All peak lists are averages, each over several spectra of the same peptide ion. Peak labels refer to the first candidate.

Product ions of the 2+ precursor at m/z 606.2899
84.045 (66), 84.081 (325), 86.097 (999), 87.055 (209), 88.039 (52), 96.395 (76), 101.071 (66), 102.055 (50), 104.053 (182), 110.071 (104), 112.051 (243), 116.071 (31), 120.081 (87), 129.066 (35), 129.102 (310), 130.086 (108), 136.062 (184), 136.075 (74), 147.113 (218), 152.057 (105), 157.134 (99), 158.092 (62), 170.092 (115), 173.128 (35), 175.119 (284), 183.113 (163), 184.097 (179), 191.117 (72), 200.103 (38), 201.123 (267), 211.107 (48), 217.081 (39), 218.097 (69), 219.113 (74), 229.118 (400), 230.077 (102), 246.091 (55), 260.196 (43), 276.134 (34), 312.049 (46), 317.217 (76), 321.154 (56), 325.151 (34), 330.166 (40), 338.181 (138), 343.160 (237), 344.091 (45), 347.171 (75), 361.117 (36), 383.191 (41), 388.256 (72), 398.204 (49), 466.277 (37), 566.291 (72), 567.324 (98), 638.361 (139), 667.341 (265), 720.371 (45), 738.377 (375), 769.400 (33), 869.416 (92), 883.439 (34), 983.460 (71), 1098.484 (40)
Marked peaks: immonium L/I 86.097; b2 229.118; y5 738.377; y1 175.119; a2 201.123; y4 667.341; b3 343.160; immonium N 87.055; immonium M 104.053; y2 338.181; internal-DN 230.077; y6 869.416; immonium Y 136.075; y3 566.291; y7 983.460; internal-NM-CO 218.097; y1-NH3 158.092; y2-NH3 321.154; internal-NM 246.091; immonium D 88.039; b2-H2O 211.107; y5-H2O 720.371; internal-TK[Succinyl] 330.166; y8 1098.484; internal-DNM 361.117; b3-H2O 325.151
ID: LDNMATK[Succinyl]YR
Certainty: high, 99%
Modified residues: succinylation on K7 | Molecular formula: C51H82N14O18S | Bond coverage: 8 of 8 | Protein: Major outer membrane lipoprotein Lpp (lpp, P69776) | Organism: Escherichia coli | Stretches of unproven order: none

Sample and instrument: Biological source: Escherichia coli. Frag. method: HCD.